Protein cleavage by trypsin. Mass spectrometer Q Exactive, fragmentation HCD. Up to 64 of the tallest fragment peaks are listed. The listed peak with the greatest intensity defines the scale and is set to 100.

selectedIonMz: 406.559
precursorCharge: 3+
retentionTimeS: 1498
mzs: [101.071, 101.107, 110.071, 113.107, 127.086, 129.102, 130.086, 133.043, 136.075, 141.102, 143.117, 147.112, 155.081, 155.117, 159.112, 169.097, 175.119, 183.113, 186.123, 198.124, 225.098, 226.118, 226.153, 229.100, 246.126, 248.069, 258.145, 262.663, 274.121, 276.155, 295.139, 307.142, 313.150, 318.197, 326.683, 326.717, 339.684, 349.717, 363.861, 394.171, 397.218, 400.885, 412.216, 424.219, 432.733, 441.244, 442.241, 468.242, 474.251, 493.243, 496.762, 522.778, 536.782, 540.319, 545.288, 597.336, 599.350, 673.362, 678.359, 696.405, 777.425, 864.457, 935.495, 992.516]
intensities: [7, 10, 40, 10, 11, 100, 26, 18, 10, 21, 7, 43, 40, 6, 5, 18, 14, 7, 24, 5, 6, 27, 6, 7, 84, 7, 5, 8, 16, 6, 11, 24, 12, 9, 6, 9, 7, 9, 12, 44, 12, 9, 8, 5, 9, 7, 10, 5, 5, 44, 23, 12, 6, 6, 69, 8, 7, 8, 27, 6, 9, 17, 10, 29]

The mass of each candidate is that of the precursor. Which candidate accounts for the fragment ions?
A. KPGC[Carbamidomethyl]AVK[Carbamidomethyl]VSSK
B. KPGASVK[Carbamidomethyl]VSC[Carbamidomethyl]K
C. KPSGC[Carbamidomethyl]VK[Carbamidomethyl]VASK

(B)
For the b and y ions, the match counts are 6 for A, 15 for B and 5 for C.

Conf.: 0.90
Marked peaks: a1 (101.107), int. PG-CO (127.086), y1-H2O (129.102), y1-NH3 (130.086), imm(C(cam)) (133.043), y1 (147.112), int. PG (155.081), b4-NH3(2+) (169.097), int. PGA (226.118), b2 (226.153), int. SC[Carbamidomethyl] (248.069), int. ASV (258.145), y2 (307.142), int. PGAS (313.150), y5(2+) (339.684), y10(3+) (363.861), y3 (394.171), parent-NH3(3+) (400.885), int. PGASV (412.216), b5-NH3 (424.219), y7(2+) (432.733), b5 (441.244), y4 (493.243), y9(2+) (496.762), y10(2+) (545.288), int. PGASVK[Carbamidomethyl] (597.336), y5 (678.359), y6 (777.425), y7 (864.457), y8 (935.495), y9 (992.516)